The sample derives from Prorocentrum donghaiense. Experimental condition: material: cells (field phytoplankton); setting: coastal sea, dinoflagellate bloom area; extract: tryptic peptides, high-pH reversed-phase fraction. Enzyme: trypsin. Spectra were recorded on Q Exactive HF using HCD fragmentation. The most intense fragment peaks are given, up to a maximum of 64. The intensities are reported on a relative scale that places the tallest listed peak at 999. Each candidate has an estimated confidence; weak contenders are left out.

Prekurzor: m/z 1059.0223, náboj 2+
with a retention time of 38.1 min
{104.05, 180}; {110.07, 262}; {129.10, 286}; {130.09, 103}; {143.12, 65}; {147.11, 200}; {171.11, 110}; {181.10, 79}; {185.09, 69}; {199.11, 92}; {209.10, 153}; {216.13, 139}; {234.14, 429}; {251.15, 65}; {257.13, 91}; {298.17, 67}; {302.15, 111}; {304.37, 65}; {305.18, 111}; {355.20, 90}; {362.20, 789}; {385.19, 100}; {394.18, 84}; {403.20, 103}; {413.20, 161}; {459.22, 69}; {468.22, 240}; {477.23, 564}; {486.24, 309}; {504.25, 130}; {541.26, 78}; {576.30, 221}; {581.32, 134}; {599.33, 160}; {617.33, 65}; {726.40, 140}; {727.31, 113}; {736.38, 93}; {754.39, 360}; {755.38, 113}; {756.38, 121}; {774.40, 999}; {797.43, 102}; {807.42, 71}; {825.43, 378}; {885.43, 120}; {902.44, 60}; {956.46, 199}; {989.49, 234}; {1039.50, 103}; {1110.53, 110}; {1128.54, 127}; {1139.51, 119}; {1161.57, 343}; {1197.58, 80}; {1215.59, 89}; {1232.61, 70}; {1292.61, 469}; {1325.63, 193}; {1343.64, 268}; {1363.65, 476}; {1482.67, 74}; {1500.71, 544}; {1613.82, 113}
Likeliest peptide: GLMTTIHAMTASQPTVDGASK (99%)
Monoisotopic mass: 2116.0293 Da; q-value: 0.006; Neutral mass: 2116.030 Da; Residues the ladder does not order: G1-L2, T10-A11, P14-T15
Annotated peaks:
- 104.05: imm. M
- 110.07: imm. H
- 129.10: y1-H2O
- 130.09: y1-NH3
- 143.12: a2
- 147.11: y1
- 171.11: b2
- 181.10: int PT-H2O
- 199.11: int PT
- 209.10: int HA
- 216.13: y2-H2O
- 234.14: y2
- 251.15: int IH
- 298.17: int PTV
- 302.15: b3
- 305.18: y3
- 362.20: y4
- 385.19: b4-H2O
- 403.20: b4
- 413.20: int PTVD
- 459.22: y5-H2O
- 477.23: y5
- 486.24: b5-H2O
- 504.25: b5
- 541.26: int PTVDGA
- 576.30: y6
- 599.33: b6-H2O
- 617.33: b6
- 726.40: a7
- 736.38: b7-H2O
- 754.39: b7
- 756.38: y8-H2O
- 774.40: y8
- 797.43: a8
- 807.42: b8-H2O
- 825.43: b8
- 885.43: y9-NH3
- 956.46: b9
- 989.49: y10
- 1039.50: b10-H2O
- 1110.53: b11-H2O
- 1128.54: b11
- 1161.57: y12
- 1197.58: b12-H2O
- 1215.59: b12
- 1292.61: y13
- 1325.63: b13-H2O
- 1343.64: b13
- 1363.65: y14
- 1500.71: y15